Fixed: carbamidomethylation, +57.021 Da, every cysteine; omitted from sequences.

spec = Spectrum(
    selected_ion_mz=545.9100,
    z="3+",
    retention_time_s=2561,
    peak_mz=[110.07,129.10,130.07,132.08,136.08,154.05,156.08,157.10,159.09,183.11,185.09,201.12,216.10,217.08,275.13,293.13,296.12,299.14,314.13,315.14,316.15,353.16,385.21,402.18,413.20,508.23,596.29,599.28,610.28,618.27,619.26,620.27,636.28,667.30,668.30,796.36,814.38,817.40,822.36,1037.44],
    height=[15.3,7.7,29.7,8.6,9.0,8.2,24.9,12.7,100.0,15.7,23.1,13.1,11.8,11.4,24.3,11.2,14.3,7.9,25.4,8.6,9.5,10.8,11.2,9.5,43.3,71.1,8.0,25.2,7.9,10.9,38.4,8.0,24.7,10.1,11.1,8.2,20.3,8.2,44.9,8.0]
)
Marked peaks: 156.08 y(1)+, 293.13 y(2)+, 508.23 y(4)+, 636.28 y(5)+, 822.36 y(6)+, 185.09 b(2)+, 314.13 b(3)+, 413.20 b(4)+, 599.28 b(5)+, 814.38 b(7)+, 275.13 y(2)-H2O+, 618.27 y(5)-H2O+, 619.26 y(5)-NH3+, 296.12 b(3)-H2O+, 668.30 b(6)-H2O+, 796.36 b(7)-H2O+, 157.10 a(2)+, 385.21 a(4)+, 216.10 SQ internal, 217.08 SE internal, 315.14 QW internal, 316.15 SEV internal, 353.16 SQH internal, 402.18 WSQ internal, 110.07 imm(H), 159.09 imm(W)
Call: PSEVWSQWQSQHH
Estimated confidence: strong
Formula: C73H98N22O22
Theoretical neutral mass: 1634.7226 Da
Error: -8.8 ppm
Share of listed intensity explained: 81%
Bond coverage: 9 of 12
Organism: Homo sapiens
Order taken from the database: P1-S2, S6-Q7, S10-Q11

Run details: Species of origin: Homo sapiens. MS/MS fragmentation: HCD.